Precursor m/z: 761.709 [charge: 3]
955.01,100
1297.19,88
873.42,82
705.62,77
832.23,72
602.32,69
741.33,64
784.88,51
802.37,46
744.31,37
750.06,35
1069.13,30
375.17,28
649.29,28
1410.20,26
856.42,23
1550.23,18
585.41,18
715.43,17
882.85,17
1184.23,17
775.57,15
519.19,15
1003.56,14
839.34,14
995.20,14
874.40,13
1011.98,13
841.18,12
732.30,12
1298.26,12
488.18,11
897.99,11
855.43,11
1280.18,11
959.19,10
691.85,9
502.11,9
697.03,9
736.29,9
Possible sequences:
#1 YNAGLSFSNDDLIASLNLNNK, confident, 99%
Mods: none; Formula: C99H155N27O35; Matched intensity: 74%; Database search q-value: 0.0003; Order not shown by the fragments: Y1-N2, A3-L5, F7-D11
Assignments: 375.17 [y3]; 488.18 [y4]; 602.32 [y5]; 715.43 [y6]; 802.37 [y7]; 873.42 [y8]; 839.34 [y15^2]; 882.85 [y16^2]; 1003.56 [y19^2]; 519.19 [b5]; 1184.23 [b11]; 649.29 [b12^2]; 705.62 [b13^2]; 741.33 [b14^2]; 784.88 [b15^2]; 841.18 [b16^2]; 955.01 [b18^2]; 1011.98 [b19^2]; 1069.13 [b20^2]; 855.43 [y8-18]; 856.42 [y8-17]; 502.11 [b5-17]; 736.29 [b7-17]; 697.03 [b13-18^2]; 732.30 [b14-18^2]; 832.23 [b16-18^2]; 874.40 [y8 13C]

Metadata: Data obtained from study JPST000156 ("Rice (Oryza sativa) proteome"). Sample organism: Oryza sativa. Digested with trypsin. What were the spectra measured on? LTQ Orbitrap. Fragment masses are of low resolution, good to about 0.5 m/z.